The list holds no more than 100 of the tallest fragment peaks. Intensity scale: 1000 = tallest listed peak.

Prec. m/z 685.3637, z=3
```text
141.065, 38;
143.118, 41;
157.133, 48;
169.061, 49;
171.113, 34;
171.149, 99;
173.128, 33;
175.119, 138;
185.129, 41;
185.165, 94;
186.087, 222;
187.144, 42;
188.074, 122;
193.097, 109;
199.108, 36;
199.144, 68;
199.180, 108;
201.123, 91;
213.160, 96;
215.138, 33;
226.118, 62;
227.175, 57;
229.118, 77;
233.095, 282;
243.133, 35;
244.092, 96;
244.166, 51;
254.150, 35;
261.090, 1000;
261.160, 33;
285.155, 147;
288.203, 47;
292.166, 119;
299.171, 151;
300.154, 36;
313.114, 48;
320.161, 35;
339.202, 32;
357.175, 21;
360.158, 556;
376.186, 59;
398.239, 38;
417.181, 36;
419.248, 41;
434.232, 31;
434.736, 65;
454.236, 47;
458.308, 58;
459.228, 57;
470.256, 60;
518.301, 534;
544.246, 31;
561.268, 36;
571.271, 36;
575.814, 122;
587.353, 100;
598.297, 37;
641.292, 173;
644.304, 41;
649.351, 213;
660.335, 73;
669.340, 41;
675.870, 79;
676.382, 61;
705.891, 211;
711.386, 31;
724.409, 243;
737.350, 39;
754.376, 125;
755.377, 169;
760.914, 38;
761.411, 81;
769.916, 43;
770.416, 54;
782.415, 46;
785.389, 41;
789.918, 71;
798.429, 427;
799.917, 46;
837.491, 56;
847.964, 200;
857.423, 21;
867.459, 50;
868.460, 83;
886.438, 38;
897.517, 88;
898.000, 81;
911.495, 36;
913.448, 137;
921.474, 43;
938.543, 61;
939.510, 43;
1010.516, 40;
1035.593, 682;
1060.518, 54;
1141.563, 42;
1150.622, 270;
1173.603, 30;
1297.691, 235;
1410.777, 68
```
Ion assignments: 175.119 is y(1) | 288.203 is y(2) | 458.308 is y(4) | 587.353 is y(5) | 724.409 is y(6) | 837.491 is y(7) | 419.248 is y(7)²⁺ | 938.543 is y(8) | 1035.593 is y(9) | 518.301 is y(9)²⁺ | 1150.622 is y(10) | 575.814 is y(10)²⁺ | 1297.691 is y(11) | 649.351 is y(11)²⁺ | 1410.777 is y(12) | 705.891 is y(12)²⁺ | 769.916 is y(13)²⁺ | 798.429 is y(14)²⁺ | 847.964 is y(15)²⁺ | 261.090 is b(2) | 360.158 is b(3) | 459.228 is b(4) | 644.304 is b(6) | 760.914 is y(13)-H2O²⁺ | 761.411 is y(13)-NH3²⁺ | 789.918 is y(14)-NH3²⁺ | 886.438 is b(8)-H2O | 233.095 is a(2) | 143.118 is internal AV-CO | 171.113 is internal AV | 171.149 is internal VV-CO | 185.165 is internal VL-CO | 186.087 is internal GQ | 187.144 is internal TL-CO | 199.108 is internal PT | 199.144 is internal VV | 201.123 is internal EV-CO | 213.160 is internal VL | 215.138 is internal TL | 229.118 is internal EV | 261.160 is internal LF | 285.155 is internal VGQ | 299.171 is internal GQL | 300.154 is internal EAV | 376.186 is internal LFD | 398.239 is internal VGQL | 770.416 is y(13)²⁺ M+1
Peptide matches: {"MEVVGQLFDPTLHEAVLR": 0.99}
Modifications: none; Chemical formula: C92H148N24O27S; Share of listed intensity explained: 70%; Cleavages seen: 15 of 17; Observed mass: 2053.069 Da; Residues whose order the peaks leave open: M1-E2, A15-V16

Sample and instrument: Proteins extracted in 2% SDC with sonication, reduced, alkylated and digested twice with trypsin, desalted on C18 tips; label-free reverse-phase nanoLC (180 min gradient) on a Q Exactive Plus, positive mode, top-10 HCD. Conditions of this sample: organism: Synechococcus; treatment: cyanophage infection. Peptides were generated by digestion with trypsin. Fragmentation method: HCD.